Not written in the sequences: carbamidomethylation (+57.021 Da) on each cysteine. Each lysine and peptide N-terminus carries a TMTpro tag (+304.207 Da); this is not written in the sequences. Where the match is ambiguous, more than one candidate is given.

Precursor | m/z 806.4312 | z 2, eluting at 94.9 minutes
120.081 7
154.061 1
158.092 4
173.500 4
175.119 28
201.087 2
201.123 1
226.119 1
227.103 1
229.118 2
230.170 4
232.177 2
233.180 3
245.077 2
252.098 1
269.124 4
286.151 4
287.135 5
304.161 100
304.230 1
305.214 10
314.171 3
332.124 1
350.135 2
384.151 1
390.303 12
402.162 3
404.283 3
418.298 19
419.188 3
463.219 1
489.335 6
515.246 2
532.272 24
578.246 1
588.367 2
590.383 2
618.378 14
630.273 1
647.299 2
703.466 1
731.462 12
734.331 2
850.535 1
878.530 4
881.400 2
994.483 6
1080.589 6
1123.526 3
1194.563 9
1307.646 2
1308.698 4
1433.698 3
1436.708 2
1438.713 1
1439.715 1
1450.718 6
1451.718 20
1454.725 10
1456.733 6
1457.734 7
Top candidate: IAELFSDLDER
Match confidence: 99%
Modified residues: only the fixed ones; Bond coverage: 10 of 10; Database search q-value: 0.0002; Source protein: Serine (or cysteine) proteinase inhibitor, clade A, member 3C (Serpina3c, A0A0G2JSK1); Residues: 188-198; Organism: Rattus norvegicus; Residues whose order the peaks leave open: none
Assigned peaks:
120.081 → Imm-F
158.092 → y(1)-NH3
175.119 → y(1)
201.087 → int AE
201.123 → int DL-CO
229.118 → int DL
245.077 → int DE
286.151 → y(2)-H2O
287.135 → y(2)-NH3
304.161 → y(2)
305.214 → cleaved tag
314.171 → int AEL
332.124 → int FSD-H2O
350.135 → int FSD
390.303 → a(1)
402.162 → y(3)-NH3
418.298 → b(1)
419.188 → y(3)
463.219 → int LFSD
489.335 → b(2)
515.246 → y(4)-NH3
532.272 → y(4)
590.383 → a(3)
618.378 → b(3)
630.273 → y(5)-NH3
647.299 → y(5)
703.466 → a(4)
731.462 → b(4)
734.331 → y(6)
850.535 → a(5)
878.530 → b(5)
881.400 → y(7)
994.483 → y(8)
1080.589 → b(7)
1123.526 → y(9)
1194.563 → y(10)
1308.698 → b(9)

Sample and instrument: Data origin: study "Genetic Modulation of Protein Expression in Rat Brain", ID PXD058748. Biological source: Rattus norvegicus. Sample details: material: whole brain. Proteins were digested with trypsin. Spectra were acquired by HCD fragmentation; the instrument was Orbitrap Fusion.